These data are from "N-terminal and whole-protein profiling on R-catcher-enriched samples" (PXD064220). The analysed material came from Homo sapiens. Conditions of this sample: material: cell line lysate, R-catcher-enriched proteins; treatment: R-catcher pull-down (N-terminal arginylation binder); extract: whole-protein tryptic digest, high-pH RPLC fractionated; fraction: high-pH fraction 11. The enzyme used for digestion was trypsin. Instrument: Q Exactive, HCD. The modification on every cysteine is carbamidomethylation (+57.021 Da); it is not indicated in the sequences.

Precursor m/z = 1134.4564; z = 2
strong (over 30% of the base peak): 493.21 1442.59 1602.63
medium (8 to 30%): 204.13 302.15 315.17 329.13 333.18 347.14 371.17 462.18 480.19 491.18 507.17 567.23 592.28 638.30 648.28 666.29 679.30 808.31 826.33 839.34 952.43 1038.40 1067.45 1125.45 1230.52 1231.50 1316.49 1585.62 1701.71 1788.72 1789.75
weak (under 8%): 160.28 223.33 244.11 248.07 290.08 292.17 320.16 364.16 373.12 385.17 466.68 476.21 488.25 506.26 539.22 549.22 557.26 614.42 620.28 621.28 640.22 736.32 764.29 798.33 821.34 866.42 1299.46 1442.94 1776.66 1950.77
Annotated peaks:
1442.59  y12
493.21  y4
1602.63  y13
679.30  y6
204.13  y2
952.43  y8
808.31  b6-18
839.34  y7
480.19  b3
1230.52  y10
329.13  internal CSV-18
347.14  internal CSV
826.33  b6
666.29  b5
1788.72  y15
302.15  b2-18
567.23  b4
648.28  b5-18
1316.49  b10
1038.40  b8
507.17  internal CSVC
638.30  a5
1067.45  y9
462.18  b3-18
1125.45  parent-18^2+
315.17  y3-18
333.18  y3
491.18  internal PDYD
1701.71  y14
592.28  y5
798.33  a6
290.08  internal CE
248.07  internal CS
373.12  internal CPD
549.22  b4-18
320.16  b2
1299.46  b10-17
764.29  internal PDYDLC
292.17  a2
Putative peptide: (fo)-YKCSVCPDYDLCSVCEGK - 90%
Molecular formula: C93H142N24O34S4; Share of listed intensity explained: 79%; Backbone bonds with an ion: 14 of 17; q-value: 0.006; Protein match: Sequestosome-1 (SQSTM1, Q13501); Taxon: Homo sapiens